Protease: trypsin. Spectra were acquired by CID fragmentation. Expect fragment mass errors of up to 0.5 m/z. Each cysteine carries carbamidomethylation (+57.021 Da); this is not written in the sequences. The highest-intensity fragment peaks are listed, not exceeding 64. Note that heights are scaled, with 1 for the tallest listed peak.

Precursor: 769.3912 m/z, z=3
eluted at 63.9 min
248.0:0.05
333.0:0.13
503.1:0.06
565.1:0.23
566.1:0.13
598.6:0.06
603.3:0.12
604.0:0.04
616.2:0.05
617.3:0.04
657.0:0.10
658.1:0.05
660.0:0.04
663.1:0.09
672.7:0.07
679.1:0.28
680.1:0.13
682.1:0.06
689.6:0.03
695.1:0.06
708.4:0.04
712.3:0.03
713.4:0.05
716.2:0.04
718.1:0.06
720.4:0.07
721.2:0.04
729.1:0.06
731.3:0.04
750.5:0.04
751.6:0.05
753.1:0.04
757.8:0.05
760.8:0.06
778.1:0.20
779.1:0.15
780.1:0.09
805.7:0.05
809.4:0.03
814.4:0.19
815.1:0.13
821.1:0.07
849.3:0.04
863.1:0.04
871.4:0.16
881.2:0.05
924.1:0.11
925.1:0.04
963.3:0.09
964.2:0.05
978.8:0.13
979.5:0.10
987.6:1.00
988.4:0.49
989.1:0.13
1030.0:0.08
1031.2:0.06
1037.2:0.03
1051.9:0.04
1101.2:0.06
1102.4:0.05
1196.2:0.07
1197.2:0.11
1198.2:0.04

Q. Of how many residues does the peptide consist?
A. 23 amino acid residues.

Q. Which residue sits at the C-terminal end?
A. Lysine (K)

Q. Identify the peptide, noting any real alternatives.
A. {"GFQPGPYQLLGGGANAVNPGYTK": "99%"}

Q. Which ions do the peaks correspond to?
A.
| m/z | ion |
|---|---|
| 248.0 | y2+ |
| 565.1 | y5+ |
| 679.1 | y6+ |
| 778.1 | y7+ |
| 849.3 | y8+ |
| 963.3 | y9+ |
| 603.3 | y13++ |
| 716.2 | y15++ |
| 987.6 | y20++ |
| 333.0 | b3+ |
| 814.4 | b17++ |
| 871.4 | b18++ |
| 1030.0 | b21++ |
| 663.1 | b14-H2O++ |
| 680.1 | y6+ 13C |
| 964.2 | y9+ 13C |

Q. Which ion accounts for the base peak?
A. The annotation at m/z 987.6 is y20++, which stands for the last 20 residues (PGPYQLLGGGANAVNPGYTK), charge 2+.